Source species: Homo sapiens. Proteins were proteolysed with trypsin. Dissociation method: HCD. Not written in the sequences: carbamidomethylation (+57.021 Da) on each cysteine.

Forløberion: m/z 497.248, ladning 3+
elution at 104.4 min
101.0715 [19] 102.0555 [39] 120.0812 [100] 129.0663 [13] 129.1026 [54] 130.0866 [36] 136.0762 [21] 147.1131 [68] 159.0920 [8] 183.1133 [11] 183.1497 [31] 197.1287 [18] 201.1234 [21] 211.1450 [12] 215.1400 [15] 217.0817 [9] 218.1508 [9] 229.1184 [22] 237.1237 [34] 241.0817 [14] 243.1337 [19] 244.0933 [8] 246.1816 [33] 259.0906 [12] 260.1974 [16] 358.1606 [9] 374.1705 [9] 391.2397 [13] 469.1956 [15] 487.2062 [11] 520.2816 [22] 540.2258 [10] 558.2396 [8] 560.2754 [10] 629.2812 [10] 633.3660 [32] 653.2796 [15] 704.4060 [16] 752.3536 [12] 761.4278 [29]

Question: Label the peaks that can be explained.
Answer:
| m/z | ion |
|---|---|
| 147.1131 | y1 |
| 260.1974 | y2 |
| 391.2397 | y3 |
| 520.2816 | y4 |
| 633.3660 | y5 |
| 704.4060 | y6 |
| 761.4278 | y7 |
| 229.1184 | b2 |
| 358.1606 | b3 |
| 487.2062 | b4 |
| 129.1026 | y1-H2O |
| 130.0866 | y1-NH3 |
| 469.1956 | b4-H2O |
| 201.1234 | a2 |
| 101.0715 | Q immonium |
| 102.0555 | E immonium |

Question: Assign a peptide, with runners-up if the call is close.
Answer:
* VEEENQGALEMIK - 99%

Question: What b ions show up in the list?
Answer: b2, b3 and b4.

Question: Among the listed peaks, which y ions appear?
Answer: y1, y2, y3, y4, y5, y6 and y7.

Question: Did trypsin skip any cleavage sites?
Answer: Count: 0.